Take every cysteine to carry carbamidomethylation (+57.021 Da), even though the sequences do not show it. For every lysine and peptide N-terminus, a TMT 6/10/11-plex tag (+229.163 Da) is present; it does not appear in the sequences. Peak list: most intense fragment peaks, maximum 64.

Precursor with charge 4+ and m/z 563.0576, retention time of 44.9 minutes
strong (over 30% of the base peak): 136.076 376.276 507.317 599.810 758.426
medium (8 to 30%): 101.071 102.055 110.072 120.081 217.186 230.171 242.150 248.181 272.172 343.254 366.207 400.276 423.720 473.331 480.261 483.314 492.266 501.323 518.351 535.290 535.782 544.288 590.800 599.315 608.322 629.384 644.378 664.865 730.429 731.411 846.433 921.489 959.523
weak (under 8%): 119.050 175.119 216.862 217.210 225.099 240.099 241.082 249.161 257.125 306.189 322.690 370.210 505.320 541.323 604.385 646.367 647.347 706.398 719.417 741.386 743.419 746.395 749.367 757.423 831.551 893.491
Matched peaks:
  376.276 y1 +K
  507.317 y2 +M
  644.378 y3 +H
  322.690 y3^2
  731.411 y4 +S
  366.207 y4^2
  846.433 y5 +D
  423.720 y5^2
  959.523 y6 +L
  480.261 y6^2
  544.288 y7^2 +Q
  608.322 y8^2 +Q
  664.865 y9^2 +L
  746.395 y10^2 +Y
  343.254 b1 +L
  400.276 b2 +G
  501.323 b3 +T
  629.384 b4 +Q
  758.426 b5 +E
  921.489 b6 +Y
  535.290 y7-18^2
  535.782 y7-17^2
  599.315 y8-18^2
  599.810 y8-17^2
  483.314 b3-18
  473.331 a3
  730.429 a5
  893.491 a6
  225.099 internal-SH
  242.150 internal-LQ
  257.125 internal-QQ
  370.210 internal-LQQ
  101.071 Imm-Q
  102.055 Imm-E
  110.072 Imm-H
  136.076 Imm-Y
  230.171 tag ion
Suggested sequence: LGTQEYLQQLDSHMK, 99%
Elemental formula: C93[13C]8H163N23[15N]2O30S
Theoretical neutral mass: 2248.1927 Da
Precursor mass error: +3.8 ppm
Intensity explained: 78%
Cleavages seen: 14 of 14
Precursor neutral mass: 2248.201 Da

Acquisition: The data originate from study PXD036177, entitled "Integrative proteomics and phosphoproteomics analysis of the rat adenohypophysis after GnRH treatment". In terms of species, the sample is from Rattus norvegicus. Peptides were produced with trypsin as the protease. Mass spectrometer: Q Exactive HF. Fragmentation method: HCD.